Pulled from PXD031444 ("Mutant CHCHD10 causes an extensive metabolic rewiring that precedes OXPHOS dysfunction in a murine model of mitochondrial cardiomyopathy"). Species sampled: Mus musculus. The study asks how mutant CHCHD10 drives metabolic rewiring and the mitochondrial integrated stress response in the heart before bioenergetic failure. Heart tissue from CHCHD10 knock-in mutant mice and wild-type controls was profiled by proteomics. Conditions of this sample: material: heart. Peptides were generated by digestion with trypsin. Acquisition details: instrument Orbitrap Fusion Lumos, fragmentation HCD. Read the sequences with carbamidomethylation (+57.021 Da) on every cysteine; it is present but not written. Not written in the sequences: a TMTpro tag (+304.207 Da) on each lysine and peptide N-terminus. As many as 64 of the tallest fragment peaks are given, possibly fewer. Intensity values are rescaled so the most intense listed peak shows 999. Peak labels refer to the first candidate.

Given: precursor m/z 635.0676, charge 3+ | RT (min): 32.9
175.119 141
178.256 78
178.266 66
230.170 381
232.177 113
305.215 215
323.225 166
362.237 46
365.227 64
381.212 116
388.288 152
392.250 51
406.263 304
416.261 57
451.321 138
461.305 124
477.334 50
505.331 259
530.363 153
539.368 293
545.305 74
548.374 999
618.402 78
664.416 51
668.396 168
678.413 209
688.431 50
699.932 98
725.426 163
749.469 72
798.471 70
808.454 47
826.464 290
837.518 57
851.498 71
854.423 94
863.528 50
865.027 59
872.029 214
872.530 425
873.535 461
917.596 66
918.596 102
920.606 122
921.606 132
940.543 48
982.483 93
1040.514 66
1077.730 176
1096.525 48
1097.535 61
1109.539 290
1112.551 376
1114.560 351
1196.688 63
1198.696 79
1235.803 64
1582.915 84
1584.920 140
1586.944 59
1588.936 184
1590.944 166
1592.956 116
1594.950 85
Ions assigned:
mz,ion
451.321,y1+ +K
548.374,y2+ +P
1077.730,y4+ +PK
539.368,y4++
1235.803,y6+ +GT
618.402,y6++
699.932,y7++ +Y
749.469,y8++ +V
406.263,b1+ +T
505.331,b2+ +V
668.396,b3+ +Y
826.464,b5+ +GT
678.413,b7++ +PK
530.363,y2-H2O+
808.454,b5-H2O+
477.334,a2+
798.471,a5+
688.431,internal GTPK
305.215,intact tag
Matches:
  TVYGTPKPK - confident
Modified residues: only the fixed ones; Elemental formula: C70[13C]21H150N14[15N]6O22; Error: +2.6 ppm; Matched intensity: 38%; Stretches of unproven order: G4-T5, P6-K7